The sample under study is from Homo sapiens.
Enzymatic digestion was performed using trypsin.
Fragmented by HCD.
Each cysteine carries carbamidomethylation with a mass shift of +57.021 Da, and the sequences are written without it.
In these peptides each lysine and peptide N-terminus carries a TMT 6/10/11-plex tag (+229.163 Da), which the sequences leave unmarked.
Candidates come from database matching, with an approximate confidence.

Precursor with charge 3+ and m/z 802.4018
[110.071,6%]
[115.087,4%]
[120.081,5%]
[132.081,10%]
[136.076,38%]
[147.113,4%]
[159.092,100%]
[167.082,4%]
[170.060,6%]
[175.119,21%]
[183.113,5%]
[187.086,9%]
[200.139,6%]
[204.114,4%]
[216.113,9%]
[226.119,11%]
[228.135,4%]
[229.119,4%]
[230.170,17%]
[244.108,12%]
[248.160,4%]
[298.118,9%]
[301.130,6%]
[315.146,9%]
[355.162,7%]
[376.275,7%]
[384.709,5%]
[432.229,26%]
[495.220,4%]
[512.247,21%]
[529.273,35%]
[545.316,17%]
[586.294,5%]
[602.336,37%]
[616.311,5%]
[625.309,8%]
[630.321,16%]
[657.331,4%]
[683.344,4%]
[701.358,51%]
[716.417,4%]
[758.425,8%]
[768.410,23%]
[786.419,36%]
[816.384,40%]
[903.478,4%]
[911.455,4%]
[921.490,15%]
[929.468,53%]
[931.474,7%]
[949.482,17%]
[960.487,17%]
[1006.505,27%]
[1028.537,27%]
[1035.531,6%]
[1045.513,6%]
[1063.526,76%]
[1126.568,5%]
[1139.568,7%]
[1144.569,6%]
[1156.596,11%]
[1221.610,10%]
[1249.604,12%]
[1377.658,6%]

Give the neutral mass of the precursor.
Subtract 1.00728 from the m/z and multiply the result by 3: 2404.184 Da.

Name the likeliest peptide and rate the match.
SDLGPSYGGWQVLDATPQER
How sure: 99%

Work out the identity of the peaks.
  136.076 imm(Y)
  159.092 imm(W)
  175.119 y1
  200.139 int QV-28
  216.113 int GW-28
  226.119 int PQ
  228.135 int QV
  229.119 int DL
  230.170 whole tag
  244.108 int GW
  301.130 int GGW
  315.146 int WQ
  355.162 int PQE
  432.229 b2
  512.247 y4-17
  529.273 y4
  545.316 b3
  602.336 b4
  630.321 y5
  683.344 y6-18
  701.358 y6
  758.425 a6
  768.410 b6-18
  786.419 b6
  816.384 y7
  911.455 y8-18
  921.490 a7
  929.468 y8
  931.474 b7-18
  949.482 b7
  1006.505 b8
  1028.537 y9
  1035.531 a9
  1045.513 b9-18
  1063.526 b9
  1139.568 y10-17
  1156.596 y10
  1221.610 a10
  1249.604 b10
  1377.658 b11

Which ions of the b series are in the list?
b2, b3, b4, b6, b7, b8, b9, b10 and b11.

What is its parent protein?
Protein-glutamine gamma-glutamyltransferase E (TGM3, Q08188), residues 341 to 360.

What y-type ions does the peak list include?
y1, y4, y5, y6, y7, y8, y9 and y10.

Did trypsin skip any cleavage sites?
There are none.